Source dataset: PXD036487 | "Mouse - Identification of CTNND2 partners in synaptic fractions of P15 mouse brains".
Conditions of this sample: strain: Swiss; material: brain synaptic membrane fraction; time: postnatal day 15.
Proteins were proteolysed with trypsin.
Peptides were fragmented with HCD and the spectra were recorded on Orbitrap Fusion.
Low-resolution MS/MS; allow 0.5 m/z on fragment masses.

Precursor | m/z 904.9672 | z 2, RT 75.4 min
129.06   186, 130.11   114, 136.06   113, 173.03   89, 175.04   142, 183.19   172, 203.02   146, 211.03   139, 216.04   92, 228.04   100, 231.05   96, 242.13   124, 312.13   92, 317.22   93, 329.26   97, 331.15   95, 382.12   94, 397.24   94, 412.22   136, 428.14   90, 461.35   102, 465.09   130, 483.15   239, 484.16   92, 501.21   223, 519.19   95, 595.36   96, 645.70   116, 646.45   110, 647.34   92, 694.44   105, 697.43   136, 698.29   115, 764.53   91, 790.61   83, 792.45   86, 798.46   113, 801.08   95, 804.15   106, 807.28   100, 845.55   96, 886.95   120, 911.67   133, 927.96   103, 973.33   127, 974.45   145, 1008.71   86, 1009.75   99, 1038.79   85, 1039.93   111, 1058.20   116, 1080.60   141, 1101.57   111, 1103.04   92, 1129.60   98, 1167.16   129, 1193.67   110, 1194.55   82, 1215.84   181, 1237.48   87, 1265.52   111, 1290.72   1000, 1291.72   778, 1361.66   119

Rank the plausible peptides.
TTGSTAPLDASLVYDAVK
How sure: very strong, 99%

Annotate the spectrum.
317.22 (y3), 595.36 (y5), 694.44 (y6), 807.28 (y7), 1080.60 (y10), 1193.67 (y11), 1290.72 (y12), 1361.66 (y13), 804.15 (y16²⁺), 203.02 (b2), 519.19 (b6), 129.06 (y1-H2O), 242.13 (b3-H2O), 329.26 (b4-H2O), 501.21 (b6-H2O), 175.04 (a2), 136.06 (Y immonium), 1194.55 (y11+i), 1291.72 (y12+i)

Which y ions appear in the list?
y3, y5, y6, y7, y10, y11, y12, y13 and y16.

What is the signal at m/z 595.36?
The annotation at m/z 595.36 is y5, which stands for the last 5 residues (YDAVK), charge 1+.

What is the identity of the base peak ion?
Identity of m/z 1290.72: y12 - the last 12 residues (PLDASLVYDAVK), charge 1+.

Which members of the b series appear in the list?
b2 and b6.